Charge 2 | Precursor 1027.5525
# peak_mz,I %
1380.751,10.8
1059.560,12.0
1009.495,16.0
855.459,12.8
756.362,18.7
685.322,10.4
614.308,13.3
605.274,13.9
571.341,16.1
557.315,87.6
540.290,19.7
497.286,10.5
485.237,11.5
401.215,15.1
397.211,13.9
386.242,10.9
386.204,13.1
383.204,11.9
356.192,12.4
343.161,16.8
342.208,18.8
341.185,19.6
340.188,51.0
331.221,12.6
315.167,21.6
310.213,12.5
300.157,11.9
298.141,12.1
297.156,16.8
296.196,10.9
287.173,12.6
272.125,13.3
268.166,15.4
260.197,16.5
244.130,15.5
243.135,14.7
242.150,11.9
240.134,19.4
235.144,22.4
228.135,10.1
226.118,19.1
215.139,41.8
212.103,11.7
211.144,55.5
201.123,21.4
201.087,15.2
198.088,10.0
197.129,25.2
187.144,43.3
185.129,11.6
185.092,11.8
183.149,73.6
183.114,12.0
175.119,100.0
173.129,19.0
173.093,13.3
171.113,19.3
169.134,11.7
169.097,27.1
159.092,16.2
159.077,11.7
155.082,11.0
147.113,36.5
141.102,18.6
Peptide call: VGSAVAEVAAILAETDPERR
Confidence: highly likely, 90%
Runners-up: none close
Theoretical neutral mass: 2053.0804 Da
Mass error: +4.9 ppm
Matched intensity: 29%
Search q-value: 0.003
Observed mass: 2053.090 Da
Cleavage: one end was not made by the enzyme
Order not shown by the fragments: V1-S3, V5-E7, V8-A10, I11-D16, P17-E18
Explained peaks: 175.119 (y1+); 557.315 (y4+); 315.167 (b4+); 540.290 (y4-NH3+); 226.118 (b3-H2O+); 756.362 (y6-NH3+); 297.156 (b4-H2O+); 244.130 (b3+); 614.308 (b7+); 855.459 (b10+); 331.221 (y2+); 287.173 (a4+); 383.204 (internal PER); 300.157 (internal VAE); 242.150 (internal AVA)

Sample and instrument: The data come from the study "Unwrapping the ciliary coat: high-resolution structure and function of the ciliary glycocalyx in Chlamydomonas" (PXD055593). Sample origin: Chlamydomonas reinhardtii. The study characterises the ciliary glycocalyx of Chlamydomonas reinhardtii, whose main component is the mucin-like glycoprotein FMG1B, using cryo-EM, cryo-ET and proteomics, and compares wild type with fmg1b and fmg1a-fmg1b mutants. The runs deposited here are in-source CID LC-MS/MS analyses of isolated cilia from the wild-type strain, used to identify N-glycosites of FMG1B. Recorded for this sample: strain: M32; genotype: wild type; material: isolated cilia. The proteins had been digested by trypsin. The fragmentation method was HCD, and the measurements were made on Q Exactive HF.